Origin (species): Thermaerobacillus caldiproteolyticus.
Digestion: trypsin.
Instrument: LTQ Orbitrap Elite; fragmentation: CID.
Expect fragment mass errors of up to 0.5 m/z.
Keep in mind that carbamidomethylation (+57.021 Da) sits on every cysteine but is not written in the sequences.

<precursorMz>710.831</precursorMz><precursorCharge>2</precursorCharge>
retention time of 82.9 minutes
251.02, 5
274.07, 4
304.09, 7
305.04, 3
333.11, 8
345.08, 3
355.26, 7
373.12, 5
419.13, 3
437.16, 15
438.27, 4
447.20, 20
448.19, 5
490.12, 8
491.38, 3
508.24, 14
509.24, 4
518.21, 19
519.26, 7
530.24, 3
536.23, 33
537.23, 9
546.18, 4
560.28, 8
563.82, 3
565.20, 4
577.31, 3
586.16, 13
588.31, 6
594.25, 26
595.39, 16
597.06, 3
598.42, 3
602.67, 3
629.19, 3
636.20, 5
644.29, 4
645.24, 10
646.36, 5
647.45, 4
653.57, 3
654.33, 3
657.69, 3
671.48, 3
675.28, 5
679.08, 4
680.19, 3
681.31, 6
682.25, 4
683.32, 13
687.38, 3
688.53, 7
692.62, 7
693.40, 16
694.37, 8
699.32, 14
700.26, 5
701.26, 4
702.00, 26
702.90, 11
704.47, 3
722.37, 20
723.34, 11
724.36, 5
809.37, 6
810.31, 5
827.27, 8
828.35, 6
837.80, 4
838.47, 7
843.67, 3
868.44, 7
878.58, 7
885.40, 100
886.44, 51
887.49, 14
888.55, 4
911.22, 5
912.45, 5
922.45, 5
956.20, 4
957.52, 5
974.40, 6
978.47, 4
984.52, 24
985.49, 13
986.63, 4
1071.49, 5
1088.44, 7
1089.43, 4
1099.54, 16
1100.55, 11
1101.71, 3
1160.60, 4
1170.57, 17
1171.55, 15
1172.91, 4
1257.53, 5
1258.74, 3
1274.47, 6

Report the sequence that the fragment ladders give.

The neutral mass of the precursor (m/z 710.831, 2+) is 1419.647 Da.

The y-ion series, read from the C-terminus, with a start of 19.018 (water plus a proton):
y2 333.11: +314.09 = a gap, perhaps K/Q + W
y3 447.20: +114.09 = N
y4 594.25: +147.05 = F
y5 722.37: +128.12 = K/Q
y6 885.40: +163.03 = Y
y7 984.52: +99.12 = V
y8 1099.54: +115.02 = D
y9 1170.57: +71.03 = A
Last y ion to MH+: 250.08 = a gap, perhaps H + L/I, or S + Y

Beginning at a proton (1.007), read the b ions from the N-terminus:
b2 251.02: +250.01 = a gap, perhaps H + L/I, or S + Y
b? 437.16: +186.14 = a gap, perhaps W, or A + D, or E + G, or S + V
b? 536.23: +99.07 = V
b? 699.32: +163.09 = Y
b? 827.27: +127.95 = K/Q
b? 974.40: +147.13 = F
b? 1088.44: +114.04 = N
b? 1274.47: +186.03 = W
From the last b ion to the whole peptide (MH+, less water): 128.17 = K/Q

These steps get as far as <gap 250.01>ADVY(K/Q)FNW(K/Q), leaving the gaps open.

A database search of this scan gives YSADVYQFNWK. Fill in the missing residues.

The gap of 250.01 is YS, calculated 250.095.
Its calculated mass is 1419.646 Da, and the precursor gives 1419.647.

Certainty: 99%
Marked peaks:
  333.11 y2 +WK
  447.20 y3 +N
  594.25 y4 +F
  722.37 y5 +Q
  885.40 y6 +Y
  984.52 y7 +V
  1099.54 y8 +D
  1170.57 y9 +A
  251.02 b2 +YS
  437.16 b4 +AD
  536.23 b5 +V
  699.32 b6 +Y
  827.27 b7 +Q
  974.40 b8 +F
  1088.44 b9 +N
  1274.47 b10 +W
  868.44 y6-NH3
  304.09 b3-H2O
  419.13 b4-H2O
  518.21 b5-H2O
  681.31 b6-H2O
  809.37 b7-H2O
  1071.49 b9-NH3
  508.24 a5
  702.00 prec-H2O^2+
  438.27 b4 13C
  448.19 y3 13C
  519.26 b5-H2O 13C
  537.23 b5 13C
  682.25 b6-H2O 13C
  700.26 b6 13C
  723.34 y5 13C
  886.44 y6 13C
  985.49 y7 13C
  1089.43 b9 13C
  1100.55 y8 13C
  1171.55 y9 13C